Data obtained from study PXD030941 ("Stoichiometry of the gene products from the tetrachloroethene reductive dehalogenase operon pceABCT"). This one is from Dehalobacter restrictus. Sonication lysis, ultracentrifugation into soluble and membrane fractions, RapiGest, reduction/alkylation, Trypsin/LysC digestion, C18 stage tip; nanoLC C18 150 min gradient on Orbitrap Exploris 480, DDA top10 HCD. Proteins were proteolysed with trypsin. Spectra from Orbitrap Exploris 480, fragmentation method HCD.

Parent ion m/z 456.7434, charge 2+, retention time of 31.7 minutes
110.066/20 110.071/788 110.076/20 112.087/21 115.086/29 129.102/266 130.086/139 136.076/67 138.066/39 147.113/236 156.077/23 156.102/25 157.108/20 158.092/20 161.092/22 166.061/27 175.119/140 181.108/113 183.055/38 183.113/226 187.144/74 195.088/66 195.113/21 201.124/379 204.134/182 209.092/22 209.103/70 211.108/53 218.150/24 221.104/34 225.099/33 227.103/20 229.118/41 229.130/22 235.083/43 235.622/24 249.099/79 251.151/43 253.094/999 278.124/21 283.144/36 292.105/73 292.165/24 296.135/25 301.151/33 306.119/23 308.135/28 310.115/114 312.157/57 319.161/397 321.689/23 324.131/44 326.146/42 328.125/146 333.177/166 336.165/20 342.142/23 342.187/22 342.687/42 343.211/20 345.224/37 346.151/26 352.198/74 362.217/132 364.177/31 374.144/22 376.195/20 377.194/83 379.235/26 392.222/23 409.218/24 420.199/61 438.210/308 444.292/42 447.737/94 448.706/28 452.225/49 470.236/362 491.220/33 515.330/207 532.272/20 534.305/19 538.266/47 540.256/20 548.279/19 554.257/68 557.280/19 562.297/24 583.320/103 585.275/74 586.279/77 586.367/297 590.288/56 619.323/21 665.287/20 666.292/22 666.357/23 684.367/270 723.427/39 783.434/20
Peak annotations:
ion	m/z
immonium H	110.071
y1-H2O	129.102
y1-NH3	130.086
y1	147.113
a2	201.124
b2-H2O	211.108
b2	229.118
y4²⁺	235.622
y5²⁺	292.165
int(HGE-H2O)	306.119
b3-H2O	312.157
int(HGE)	324.131
y3	333.177
y6²⁺	342.687
int(TIH)	352.198
y7²⁺	392.222
int(TIHG)	409.218
parent-H2O²⁺	447.737
y4-H2O	452.225
y4	470.236
b5-H2O	562.297
y5	583.320
b6-H2O	619.323
y6-H2O	666.357
y6	684.367
y7	783.434
Best hit: EVTIHGEK (very strong)
Modifications: none
Elemental formula: C39H65N11O14
Monoisotopic mass: 911.4712 Da
Precursor mass error: +1.1 ppm
Matched intensity: 38%
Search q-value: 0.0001
From protein: MBL fold metallo-hydrolase (GQ588_07485, A0A857DGP1)
Location: 396-403
Protein's organism: Dehalobacter restrictus
Observed mass: 911.472 Da
Residues the ladder does not order: G6-E7